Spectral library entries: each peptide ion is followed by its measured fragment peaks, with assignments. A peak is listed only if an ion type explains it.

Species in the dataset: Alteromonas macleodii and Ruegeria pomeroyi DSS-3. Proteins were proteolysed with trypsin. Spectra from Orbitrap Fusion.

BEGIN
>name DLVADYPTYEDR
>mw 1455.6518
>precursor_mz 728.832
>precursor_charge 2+
(158.09, 2)[y1-NH3] (171.11, 7)[int(VA)] (175.12, 25)[y1] (181.10, 2)[int(PT-H2O)] (185.16, 2)[int(LV-CO)]
(187.07, 1)[int(AD)] (199.11, 3)[int(PT)] (201.12, 91)[a2] (213.16, 2)[int(LV)] (229.12, 100)[b2]
(237.12, 1)[int(TY-CO)] (251.10, 4)[int(DY-CO)] (265.12, 1)[int(TY)] (273.12, 2)[y2-NH3] (279.10, 3)[int(DY)]
(286.14, 20)[int(VAD)] (290.15, 13)[y2] (293.11, 1)[int(YE)] (300.19, 1)[a3] (310.17, 2)[b3-H2O]
(328.19, 27)[b3] (344.16, 2)[int(YPT-H2O)] (350.13, 2)[int(ADY)] (362.17, 2)[int(YPT)] (390.68, 5)[y6^2]
(399.22, 4)[b4] (419.19, 4)[y3] (472.21, 1)[y7^2] (491.21, 2)[int(PTYE)] (514.25, 3)[b5]
(565.22, 2)[y4-NH3] (582.25, 4)[y4] (606.24, 2)[int(PTYED)] (683.30, 6)[y5] (720.32, 2)[precursor-NH3^2]
(762.34, 4)[y6-H2O] (763.33, 6)[y6-NH3] (780.35, 75)[y6] (925.40, 3)[y7-H2O] (926.39, 3)[y7-NH3]
(943.41, 63)[y7] (1040.43, 1)[y8-H2O] (1041.42, 2)[y8-NH3] (1058.44, 34)[y8] (1111.47, 3)[y9-H2O]
(1129.48, 59)[y9] (1228.55, 11)[y10]
END
Probability correct: 99%

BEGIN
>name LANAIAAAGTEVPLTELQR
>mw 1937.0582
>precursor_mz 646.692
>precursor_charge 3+
(157.13, 11)[a2] (158.09, 3)[y1-NH3] (175.12, 13)[y1] (183.15, 19)[int(PL-CO)] (185.13, 10)[b2]
(186.09, 6)[int(AN)] (211.14, 10)[int(PL)] (231.10, 4)[int(TE)] (256.16, 3)[int(AIA)] (257.12, 5)[int(ANA)]
(286.15, 3)[y2-NH3] (299.17, 12)[b3] (303.18, 4)[y2] (312.19, 3)[int(PLT)] (342.21, 4)[a4]
(353.18, 4)[b4-NH3] (370.21, 16)[b4] (416.26, 8)[y3] (419.74, 7)[y7-H2O^2] (428.75, 17)[y7^2]
(483.29, 4)[b5] (537.30, 3)[b6-NH3] (545.30, 6)[y4] (554.33, 5)[b6] (608.34, 5)[b7-NH3]
(625.37, 5)[b7] (679.38, 3)[b8-NH3] (759.43, 15)[y6] (836.46, 3)[b10-H2O] (838.47, 3)[y7-H2O]
(839.47, 5)[y7-NH3] (856.49, 100)[y7] (955.56, 7)[y8] (965.51, 3)[b11-H2O] (1084.60, 3)[y9]
END
Probability correct: 99%

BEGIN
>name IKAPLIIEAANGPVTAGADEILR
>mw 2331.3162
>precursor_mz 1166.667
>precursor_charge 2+
(169.10, 15)[int(AP)] (175.12, 30)[y1] (183.15, 25)[int(PL-CO)] (211.14, 53)[int(PL)] (242.19, 17)[b2]
(282.18, 26)[int(APL)] (288.20, 9)[y2] (313.22, 24)[b3] (324.23, 57)[int(PLI)] (395.27, 35)[int(APLI)]
(401.29, 12)[y3] (437.31, 24)[int(PLII)] (523.36, 23)[b5] (530.33, 43)[y4] (566.35, 19)[int(PLIIE)]
(608.45, 9)[a6] (636.44, 24)[b6] (749.53, 22)[b7] (773.41, 26)[y7] (844.45, 25)[y8]
(878.57, 14)[b8] (945.50, 31)[y9] (1020.64, 13)[b10] (1134.69, 12)[b11] (1141.62, 42)[y11]
(1158.15, 12)[precursor-NH3^2] (1198.64, 93)[y12] (1295.65, 9)[y13-NH3] (1296.64, 9)[y13-NH3 iso1] (1312.68, 77)[y13]
(1383.72, 82)[y14] (1437.73, 10)[y15-NH3] (1454.76, 84)[y15] (1566.79, 15)[y16-NH3] (1583.80, 85)[y16]
(1679.86, 11)[y17-NH3] (1696.89, 100)[y17] (1809.98, 29)[y18] (2020.10, 30)[y20]
END
Probability correct: 99%